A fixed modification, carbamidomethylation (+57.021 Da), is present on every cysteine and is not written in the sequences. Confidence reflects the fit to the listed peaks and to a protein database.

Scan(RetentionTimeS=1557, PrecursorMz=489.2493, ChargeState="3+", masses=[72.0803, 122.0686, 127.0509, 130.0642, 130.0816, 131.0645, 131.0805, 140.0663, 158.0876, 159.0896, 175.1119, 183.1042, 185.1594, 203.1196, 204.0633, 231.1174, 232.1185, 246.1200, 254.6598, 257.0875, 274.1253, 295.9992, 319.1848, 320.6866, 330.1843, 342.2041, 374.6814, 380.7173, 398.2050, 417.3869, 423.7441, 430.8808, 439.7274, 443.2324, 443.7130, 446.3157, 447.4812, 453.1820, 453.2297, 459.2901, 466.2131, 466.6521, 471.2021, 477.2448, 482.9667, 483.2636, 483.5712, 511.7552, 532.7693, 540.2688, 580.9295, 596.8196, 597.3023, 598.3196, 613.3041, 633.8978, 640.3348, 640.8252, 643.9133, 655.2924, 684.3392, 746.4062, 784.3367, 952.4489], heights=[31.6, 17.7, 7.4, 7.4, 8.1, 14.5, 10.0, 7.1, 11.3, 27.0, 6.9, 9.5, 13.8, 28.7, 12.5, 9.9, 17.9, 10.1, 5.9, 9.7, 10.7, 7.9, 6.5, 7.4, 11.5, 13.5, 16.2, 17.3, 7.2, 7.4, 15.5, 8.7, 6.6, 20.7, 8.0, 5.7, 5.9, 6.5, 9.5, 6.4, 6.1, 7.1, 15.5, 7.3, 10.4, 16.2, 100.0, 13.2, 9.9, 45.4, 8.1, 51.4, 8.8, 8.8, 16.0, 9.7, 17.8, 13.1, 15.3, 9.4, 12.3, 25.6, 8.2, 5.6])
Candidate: WSIGHSDGTRPPR
Confidence: 99%
Chemical formula: C63H96N22O19; Calculated monoisotopic mass: 1464.7222 Da; Mass error: +2.6 ppm; Cleavages seen: 7 of 12; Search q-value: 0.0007; Precursor neutral mass: 1464.726 Da; Order not fixed by the main ion series: S6-D7, G8-T9, R10-R13
Ions assigned: 159.0896 is imm(W), 246.1200 is a2, 342.2041 is y6(2+), 443.2324 is y8(2+), 471.2021 is b9(2+), 483.5712 is parent-NH3(3+), 511.7552 is y9(2+), 540.2688 is y10(2+), 596.8196 is y11(2+), 640.3348 is y12(2+)

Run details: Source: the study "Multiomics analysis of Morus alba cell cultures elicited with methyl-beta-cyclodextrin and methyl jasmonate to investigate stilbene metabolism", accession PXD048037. This one is from Morus alba. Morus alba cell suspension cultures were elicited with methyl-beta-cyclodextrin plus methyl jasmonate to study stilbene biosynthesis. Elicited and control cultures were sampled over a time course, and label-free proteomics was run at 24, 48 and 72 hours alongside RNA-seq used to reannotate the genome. Recorded for this sample: material: suspension culture cells; extract: total protein, phenol extraction, tryptic digest; time: 24 h. The protease here was trypsin. Which instrument and fragmentation? 6550 iFunnel Q-TOF LC/MS and CID.